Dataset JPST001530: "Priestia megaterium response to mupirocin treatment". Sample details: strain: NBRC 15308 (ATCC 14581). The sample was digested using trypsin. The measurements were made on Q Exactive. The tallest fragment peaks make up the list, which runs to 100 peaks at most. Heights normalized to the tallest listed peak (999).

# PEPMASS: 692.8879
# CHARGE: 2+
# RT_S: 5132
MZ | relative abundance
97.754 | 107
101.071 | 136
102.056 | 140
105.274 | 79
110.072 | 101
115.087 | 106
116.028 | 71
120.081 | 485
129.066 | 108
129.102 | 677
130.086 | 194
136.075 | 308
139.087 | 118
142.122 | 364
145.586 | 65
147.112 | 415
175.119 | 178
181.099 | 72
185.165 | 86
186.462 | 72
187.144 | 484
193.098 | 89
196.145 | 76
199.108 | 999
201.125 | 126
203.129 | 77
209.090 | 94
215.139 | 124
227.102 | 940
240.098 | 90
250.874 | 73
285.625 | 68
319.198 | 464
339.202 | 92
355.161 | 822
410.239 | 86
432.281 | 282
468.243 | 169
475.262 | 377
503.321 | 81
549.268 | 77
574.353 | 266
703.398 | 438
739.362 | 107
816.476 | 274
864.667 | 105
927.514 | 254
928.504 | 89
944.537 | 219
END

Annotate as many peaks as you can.
y1: 147.112
y3: 319.198
y4: 432.281
y5: 503.321
y6: 574.353
y7: 703.398
y8: 816.476
y9: 944.537
b2: 215.139
y1-H2O: 129.102
y1-NH3: 130.086
y2-NH3: 201.125
y9-NH3: 927.514
a2: 187.144
int. PEQ: 355.161
int. PEQL: 468.243
imm(Q): 101.071
imm(E): 102.056

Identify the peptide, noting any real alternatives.
ITPEQLEAAITAK (prob. 99%)

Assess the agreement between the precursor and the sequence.
Calculated m/z 692.8877 implies an error of +0.2 ppm.

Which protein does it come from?
Aminotransferase (BG04_3691, A0A0B6AX63), residues 151 to 163.